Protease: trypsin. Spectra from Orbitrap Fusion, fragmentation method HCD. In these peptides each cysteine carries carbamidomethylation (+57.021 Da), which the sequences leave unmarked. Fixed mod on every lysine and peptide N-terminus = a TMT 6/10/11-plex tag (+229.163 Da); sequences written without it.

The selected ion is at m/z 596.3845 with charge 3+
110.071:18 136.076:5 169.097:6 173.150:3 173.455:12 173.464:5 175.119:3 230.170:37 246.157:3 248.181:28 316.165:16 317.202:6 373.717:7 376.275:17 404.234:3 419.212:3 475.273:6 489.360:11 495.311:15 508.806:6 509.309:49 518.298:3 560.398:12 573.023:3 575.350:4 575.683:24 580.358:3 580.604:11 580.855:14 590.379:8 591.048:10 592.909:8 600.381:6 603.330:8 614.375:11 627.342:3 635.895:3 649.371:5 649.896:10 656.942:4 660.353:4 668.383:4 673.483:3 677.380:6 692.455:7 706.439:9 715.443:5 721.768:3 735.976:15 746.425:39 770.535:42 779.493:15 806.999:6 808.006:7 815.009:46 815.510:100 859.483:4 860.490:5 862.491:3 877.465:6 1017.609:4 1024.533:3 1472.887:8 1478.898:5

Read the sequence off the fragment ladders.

The neutral mass of the precursor (m/z 596.3845, 3+) is 1786.132 Da.

y series from the C-terminal end, starting value H2O + H+ (19.018):
y1 376.275: +357.257 = K(+229.16)
y2 489.360: +113.085 = L/I
y3 560.398: +71.038 = A
y4 673.483: +113.085 = L/I
y5 770.535: +97.052 = P
Gap between the last y ion and the whole peptide (MH+): 1016.60 = residues left unassigned

b series, read from the N-terminus, starting from a proton (1.007):
b1 317.202: +316.195 = S with the terminal +229.16
b2 404.234: +87.032 = S
b3 475.273: +71.039 = A
b4 603.330: +128.057 = Q
b5 660.353: +57.023 = G
b6 1017.609: +357.256 = K(+229.16)

For the matched peptide, SSAQGKPLALK, the calculated mass is 1786.129 Da. Telling L from I takes more than these masses.

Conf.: confident
Assignments:
376.275 y1 +K
489.360 y2 +L
560.398 y3 +A
673.483 y4 +L
770.535 y5 +P
592.909 y7^2 +GK
656.942 y8^2 +Q
692.455 y9^2 +A
735.976 y10^2 +S
317.202 b1 +S
404.234 b2 +S
475.273 b3 +A
603.330 b4 +Q
660.353 b5 +G
1017.609 b6 +K
509.309 b6^2
614.375 b8^2 +PL
649.896 b9^2 +A
706.439 b10^2 +L
590.379 parent-H2O^3
230.170 whole tag